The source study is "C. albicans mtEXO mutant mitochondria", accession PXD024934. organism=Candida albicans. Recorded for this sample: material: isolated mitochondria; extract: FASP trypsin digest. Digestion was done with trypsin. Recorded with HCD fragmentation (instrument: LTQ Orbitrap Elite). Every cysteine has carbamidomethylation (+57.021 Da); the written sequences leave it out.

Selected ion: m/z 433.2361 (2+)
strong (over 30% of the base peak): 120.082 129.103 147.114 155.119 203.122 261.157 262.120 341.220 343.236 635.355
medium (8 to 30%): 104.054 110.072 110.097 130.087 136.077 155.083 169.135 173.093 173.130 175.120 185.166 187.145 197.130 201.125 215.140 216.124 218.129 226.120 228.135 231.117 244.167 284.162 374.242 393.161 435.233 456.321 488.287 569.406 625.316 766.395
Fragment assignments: 147.11 y1 +K, 261.16 y2 +N, 374.24 y3 +L, 488.29 y4 +N, 635.36 y5 +F, 766.40 y6 +M, 231.12 b2 +VM, 129.10 y1-H2O, 130.09 y1-NH3, 203.12 a2, 393.16 int. MFN, 104.05 imm. M, 120.08 imm. F
Putative peptide: VMFNLNK, probability 99%
Modifications: none | Chemical formula: C39H64N10O10S | Matched intensity: 39% | Backbone bonds with an ion: 6 of 6 | Protein: Dolichyl-phosphate-mannose--protein mannosyltransferase 5 (PMT5, Q5ACU3) | Taxon: Candida albicans | Measured neutral mass: 864.458 Da | Order not fixed by the main ion series: none